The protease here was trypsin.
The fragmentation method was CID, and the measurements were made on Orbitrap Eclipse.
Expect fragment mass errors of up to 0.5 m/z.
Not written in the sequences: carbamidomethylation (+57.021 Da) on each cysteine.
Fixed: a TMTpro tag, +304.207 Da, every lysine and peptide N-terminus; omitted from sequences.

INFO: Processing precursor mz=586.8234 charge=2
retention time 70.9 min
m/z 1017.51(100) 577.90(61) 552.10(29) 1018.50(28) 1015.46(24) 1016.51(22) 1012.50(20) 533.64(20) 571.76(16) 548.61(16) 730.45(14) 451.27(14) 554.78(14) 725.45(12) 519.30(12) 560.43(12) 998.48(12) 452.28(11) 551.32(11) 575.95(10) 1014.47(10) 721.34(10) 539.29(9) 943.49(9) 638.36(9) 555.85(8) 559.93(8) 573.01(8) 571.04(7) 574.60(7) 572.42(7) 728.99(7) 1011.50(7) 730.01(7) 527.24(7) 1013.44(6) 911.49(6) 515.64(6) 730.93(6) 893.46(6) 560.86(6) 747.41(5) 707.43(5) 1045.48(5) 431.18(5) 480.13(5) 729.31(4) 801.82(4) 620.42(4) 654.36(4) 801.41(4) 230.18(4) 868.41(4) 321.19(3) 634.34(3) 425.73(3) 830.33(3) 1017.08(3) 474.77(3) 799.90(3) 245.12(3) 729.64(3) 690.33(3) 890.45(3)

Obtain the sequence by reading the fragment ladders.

The precursor at m/z 586.8234, charge 2+, has a neutral mass of 1171.632 Da.

The b series goes from the N-terminus, and its starting value is a proton (1.007):
b1 452.28: +451.27 = F with the terminal +304.21
b2 539.29: +87.01 = S
b3 638.36: +99.07 = V
b4 725.45: +87.09 = S
b5 911.49: +186.04 = W
b6 998.48: +86.99 = S
What remains between the final b ion and the whole peptide (MH+, less water)? 156.15 = R

FSVSWSR, calculated mass 1171.631 Da, is the peptide that was matched.

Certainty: 99%
Matched peaks: 245.12 [y_2-NH3], 431.18 [y_3-NH3], 452.28 [b_1], 539.29 [b_2], 577.90 [precursor-H2O²⁺], 620.42 [b_3-H2O], 634.34 [y_5], 638.36 [b_3], 707.43 [b_4-H2O], 721.34 [y_6], 725.45 [b_4], 893.46 [b_5-H2O], 911.49 [b_5], 998.48 [b_6]